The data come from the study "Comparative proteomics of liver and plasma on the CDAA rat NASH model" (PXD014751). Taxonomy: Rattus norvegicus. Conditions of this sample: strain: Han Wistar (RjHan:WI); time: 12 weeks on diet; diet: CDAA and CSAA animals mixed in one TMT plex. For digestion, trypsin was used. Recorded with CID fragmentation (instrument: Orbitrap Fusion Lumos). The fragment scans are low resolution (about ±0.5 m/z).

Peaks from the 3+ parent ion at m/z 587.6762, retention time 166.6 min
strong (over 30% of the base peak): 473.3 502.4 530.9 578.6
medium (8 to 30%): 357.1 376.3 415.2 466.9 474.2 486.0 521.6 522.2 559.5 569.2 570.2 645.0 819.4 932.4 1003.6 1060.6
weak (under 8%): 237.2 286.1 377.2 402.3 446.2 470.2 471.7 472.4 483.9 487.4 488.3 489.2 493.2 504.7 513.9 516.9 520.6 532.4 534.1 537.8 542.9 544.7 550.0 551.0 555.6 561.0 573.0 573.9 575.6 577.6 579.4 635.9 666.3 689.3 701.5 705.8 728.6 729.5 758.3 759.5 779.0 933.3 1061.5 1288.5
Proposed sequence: [+229.1629]-YTEPVIAGLDPK[+229.1629]
Confidence: 99%
Calculated mass: 1760.0126 Da
Precursor error: -3.3 ppm
Bond coverage: 7 of 11
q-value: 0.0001
Order not fixed by the main ion series: Y1-P4, L9-D10
Peak identities: {"y2": 473.3, "b8 2+": 530.9, "b7 2+": 502.4, "b9-H2O 2+": 578.6, "y9 2+ or y3-H2O": 570.2, "y8 2+": 521.6, "b6": 932.4, "b6 2+": 466.9, "b10 2+": 645.0, "y2 M+1": 474.2, "b8": 1060.6, "y1": 376.3, "b5": 819.4, "y6 2+": 415.2, "b8-H2O 2+ or b8-NH3 2+": 522.2, "b7": 1003.6, "y5": 758.3, "y2 2+": 237.2, "y4": 701.5, "b8 M+1": 1061.5, "b10-H2O 2+": 635.9, "b7-H2O 2+": 493.2, "y7 2+": 471.7, "y5 M+1": 759.5, "y1 M+1": 377.2, "b6 M+1": 933.3}